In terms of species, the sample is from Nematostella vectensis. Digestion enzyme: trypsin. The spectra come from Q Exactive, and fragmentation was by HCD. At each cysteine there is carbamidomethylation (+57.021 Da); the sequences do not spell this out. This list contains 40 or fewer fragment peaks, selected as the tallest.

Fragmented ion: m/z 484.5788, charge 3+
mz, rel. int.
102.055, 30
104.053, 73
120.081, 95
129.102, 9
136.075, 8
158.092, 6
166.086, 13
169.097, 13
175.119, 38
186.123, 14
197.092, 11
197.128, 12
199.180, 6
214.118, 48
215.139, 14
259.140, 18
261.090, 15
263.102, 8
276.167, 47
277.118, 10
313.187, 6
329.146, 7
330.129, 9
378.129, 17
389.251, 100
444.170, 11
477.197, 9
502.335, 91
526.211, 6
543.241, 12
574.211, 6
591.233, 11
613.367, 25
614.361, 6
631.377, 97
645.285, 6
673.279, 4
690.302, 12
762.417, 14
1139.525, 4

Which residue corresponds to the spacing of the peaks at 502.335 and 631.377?
A difference of 129.042 is observed; it matches glutamate (E), residue mass 129.043.

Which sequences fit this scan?
VNVDDFMEILTR [very high]

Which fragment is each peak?
ion	m/z
imm. E	102.06
imm. M	104.05
imm. F	120.08
y(1)-NH3	158.09
y(1)	175.12
a(2)	186.12
b(2)-NH3	197.09
int(LT-H2O)	197.13
b(2)	214.12
int(LT)	215.14
y(2)-NH3	259.14
int(ME)	261.09
int(DF)	263.10
y(2)	276.17
b(3)	313.19
int(NVD)	329.15
int(VDD)	330.13
int(DDF)	378.13
y(3)	389.25
int(NVDD)	444.17
int(VDDF)	477.20
y(4)	502.34
b(5)-NH3	526.21
b(5)	543.24
y(5)-H2O	613.37
y(5)	631.38
b(6)-NH3	673.28
b(6)	690.30
y(6)	762.42